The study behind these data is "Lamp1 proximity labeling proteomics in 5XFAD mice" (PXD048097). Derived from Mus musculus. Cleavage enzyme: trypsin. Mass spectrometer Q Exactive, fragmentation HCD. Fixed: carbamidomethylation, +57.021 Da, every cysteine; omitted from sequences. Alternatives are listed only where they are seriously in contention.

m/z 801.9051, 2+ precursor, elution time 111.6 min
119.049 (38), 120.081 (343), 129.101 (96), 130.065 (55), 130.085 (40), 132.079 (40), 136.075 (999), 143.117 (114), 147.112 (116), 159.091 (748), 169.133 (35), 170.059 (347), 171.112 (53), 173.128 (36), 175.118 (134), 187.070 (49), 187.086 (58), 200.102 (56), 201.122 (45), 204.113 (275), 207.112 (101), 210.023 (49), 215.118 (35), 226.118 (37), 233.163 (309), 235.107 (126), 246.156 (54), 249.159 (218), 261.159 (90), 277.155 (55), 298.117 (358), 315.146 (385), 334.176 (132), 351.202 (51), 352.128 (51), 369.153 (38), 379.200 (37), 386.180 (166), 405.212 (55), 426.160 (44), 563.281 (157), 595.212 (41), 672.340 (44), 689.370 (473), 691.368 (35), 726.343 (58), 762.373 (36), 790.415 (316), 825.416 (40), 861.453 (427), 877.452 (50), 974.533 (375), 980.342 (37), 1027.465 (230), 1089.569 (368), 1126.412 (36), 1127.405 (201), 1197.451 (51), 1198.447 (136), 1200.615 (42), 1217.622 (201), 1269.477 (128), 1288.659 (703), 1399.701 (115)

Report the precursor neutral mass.
Subtract 1.00728 from the m/z and multiply the result by 2: 1601.796 Da.

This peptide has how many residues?
14 residues.

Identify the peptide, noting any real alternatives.
WQAQDLATPQAFAR
Estimated confidence: 0.99
Close rivals: n/a

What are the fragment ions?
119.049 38 unassigned
120.081 343 imm. F
129.101 96 unassigned
130.065 55 unassigned
130.085 40 unassigned
132.079 40 unassigned
136.075 999 unassigned
143.117 114 unassigned
147.112 116 unassigned
159.091 748 imm. W
169.133 35 unassigned
170.059 347 unassigned
171.112 53 unassigned
173.128 36 unassigned
175.118 134 y1
187.070 49 unassigned
187.086 58 unassigned
200.102 56 internal-QA
201.122 45 unassigned
204.113 275 unassigned
207.112 101 unassigned
210.023 49 unassigned
215.118 35 unassigned
226.118 37 internal-PQ
233.163 309 unassigned
235.107 126 unassigned
246.156 54 y2
249.159 218 unassigned
261.159 90 unassigned
277.155 55 unassigned
298.117 358 b2-NH3
315.146 385 b2
334.176 132 unassigned
351.202 51 unassigned
352.128 51 unassigned
369.153 38 b3-NH3
379.200 37 unassigned
386.180 166 b3
405.212 55 unassigned
426.160 44 unassigned
563.281 157 unassigned
595.212 41 unassigned
672.340 44 y6-NH3
689.370 473 y6
691.368 35 unassigned
726.343 58 unassigned
762.373 36 unassigned
790.415 316 y7
825.416 40 unassigned
861.453 427 y8
877.452 50 unassigned
974.533 375 y9
980.342 37 unassigned
1027.465 230 unassigned
1089.569 368 y10
1126.412 36 unassigned
1127.405 201 unassigned
1197.451 51 unassigned
1198.447 136 unassigned
1200.615 42 unassigned
1217.622 201 y11
1269.477 128 unassigned
1288.659 703 y12
1399.701 115 y13-NH3

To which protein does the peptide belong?
NAD-dependent protein deacylase sirtuin-5, mitochondrial (Sirt5, Q8K2C6), residues 80 to 93.

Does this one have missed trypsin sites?
Zero missed sites.

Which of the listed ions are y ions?
y1, y2, y6, y7, y8, y9, y10, y11 and y12.